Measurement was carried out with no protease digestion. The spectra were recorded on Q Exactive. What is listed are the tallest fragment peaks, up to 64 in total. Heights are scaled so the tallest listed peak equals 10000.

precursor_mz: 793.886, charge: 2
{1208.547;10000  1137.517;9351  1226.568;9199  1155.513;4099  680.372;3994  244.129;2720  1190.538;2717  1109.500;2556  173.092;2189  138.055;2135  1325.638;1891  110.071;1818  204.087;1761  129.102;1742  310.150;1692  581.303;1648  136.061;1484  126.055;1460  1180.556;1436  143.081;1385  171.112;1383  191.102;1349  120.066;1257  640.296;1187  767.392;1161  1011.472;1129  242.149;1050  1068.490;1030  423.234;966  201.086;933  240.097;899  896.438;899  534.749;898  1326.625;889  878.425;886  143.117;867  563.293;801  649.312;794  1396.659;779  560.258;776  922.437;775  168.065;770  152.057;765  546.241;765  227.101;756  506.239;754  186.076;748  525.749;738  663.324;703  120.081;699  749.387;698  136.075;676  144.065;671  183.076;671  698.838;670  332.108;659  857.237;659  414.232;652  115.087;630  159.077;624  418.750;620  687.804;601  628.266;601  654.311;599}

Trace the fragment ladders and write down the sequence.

Converting the precursor at m/z 793.886 (2+) to neutral mass gives 1585.757 Da.

b ladder as read from the N-terminus, with a proton (1.007) as the base:
b2 173.092: +172.085 = possibly A + T (order not shown)
b3 310.150: +137.058 = H
b4 423.234: +113.084 = L/I
b6 581.303: +158.069 = possibly A + S, or G + T (order not shown)
b7 680.372: +99.069 = V
b8 767.392: +87.020 = S
b9 896.438: +129.046 = E
b10 1011.472: +115.034 = D
b11 1068.490: +57.018 = G
b12 1155.513: +87.023 = S
b13 1226.568: +71.055 = A
b14 1325.638: +99.070 = V
b15 1396.659: +71.021 = A
End of the b ladder to MH+ - H2O: 172.10 = possibly A + T (order not shown)

These steps get as far as [172.085 Da]HL[158.069 Da]VSEDGSAVA[172.10 Da], leaving the gaps open. Mass does not tell L from I, so L stands for either.

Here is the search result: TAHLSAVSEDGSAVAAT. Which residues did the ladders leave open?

172.085: TA, 172.085 by calculation
158.069: SA, 158.069 by calculation
172.10: AT, 172.085 by calculation
Peptide mass: 1585.758 Da (calculated).

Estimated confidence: very strong, 99%
Identified fragments: 120.066 -> y1 | 191.102 -> y2 | 173.092 -> b2 | 310.150 -> b3 | 423.234 -> b4 | 581.303 -> b6 | 680.372 -> b7 | 767.392 -> b8 | 896.438 -> b9 | 1011.472 -> b10 | 506.239 -> b10^2 | 1068.490 -> b11 | 534.749 -> b11^2 | 1155.513 -> b12 | 1226.568 -> b13 | 1325.638 -> b14 | 663.324 -> b14^2 | 1396.659 -> b15 | 698.838 -> b15^2 | 244.129 -> y3-H2O | 414.232 -> y5-H2O | 563.293 -> b6-H2O | 749.387 -> b8-H2O | 878.425 -> b9-H2O | 525.749 -> b11-H2O^2 | 1137.517 -> b12-H2O | 1208.547 -> b13-H2O | 654.311 -> b14-H2O^2 | 115.087 -> internal AA-CO | 143.081 -> internal AA | 143.117 -> internal AV-CO | 159.077 -> internal SA | 171.112 -> internal AV | 242.149 -> internal AVA | 332.108 -> internal SED | 110.071 -> imm(H)